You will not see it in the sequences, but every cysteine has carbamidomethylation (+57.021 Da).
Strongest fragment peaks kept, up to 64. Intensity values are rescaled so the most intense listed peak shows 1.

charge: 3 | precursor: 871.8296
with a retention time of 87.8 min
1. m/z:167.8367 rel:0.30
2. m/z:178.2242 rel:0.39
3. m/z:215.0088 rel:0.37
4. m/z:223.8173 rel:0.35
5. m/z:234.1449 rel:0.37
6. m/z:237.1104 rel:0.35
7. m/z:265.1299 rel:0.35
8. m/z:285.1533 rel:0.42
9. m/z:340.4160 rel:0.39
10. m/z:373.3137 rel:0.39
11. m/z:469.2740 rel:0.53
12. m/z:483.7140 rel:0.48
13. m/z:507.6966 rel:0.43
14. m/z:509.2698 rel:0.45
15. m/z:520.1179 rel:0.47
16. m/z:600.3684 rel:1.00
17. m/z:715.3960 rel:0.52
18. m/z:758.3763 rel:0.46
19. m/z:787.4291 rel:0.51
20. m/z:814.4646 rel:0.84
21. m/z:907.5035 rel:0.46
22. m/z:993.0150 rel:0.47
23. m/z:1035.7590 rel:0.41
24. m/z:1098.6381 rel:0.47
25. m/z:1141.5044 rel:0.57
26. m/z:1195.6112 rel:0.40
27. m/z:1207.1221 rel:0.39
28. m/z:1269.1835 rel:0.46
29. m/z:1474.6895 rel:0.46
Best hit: NLGLAGPVNAPWQVVGLLVDGPVLSK
Match probability: 90%
Monoisotopic mass: 2612.4690 Da
Intensity explained: 34%
Cleavages seen: 7 of 25
Species: Mycolicibacterium smegmatis
Residues whose order the peaks leave open: N1-G3, L4-A5, G6-A10, P11-L18, G21-L24, S25-K26
Interpreted peaks: 234.1449 y2, 285.1533 b3, 469.2740 b5, 509.2698 b6-NH3, 600.3684 y6, 715.3960 y7, 814.4646 y8, 907.5035 b10

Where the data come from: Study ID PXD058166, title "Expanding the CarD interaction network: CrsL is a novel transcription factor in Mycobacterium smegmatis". organism=Mycolicibacterium smegmatis. The sample: material: cells; genotype: CarD-FLAG; treatment: anhydrotetracycline induction; dose: 1 ng/mL anhydrotetracycline; time: stationary phase (24 h); medium: Middlebrook 7H9 with 0.2% glycerol and 0.05% Tween 80; extract: anti-FLAG immunoprecipitation eluate. Peptides were produced with trypsin as the protease. The instrument in this experiment was Orbitrap Fusion Lumos; ions were fragmented by HCD.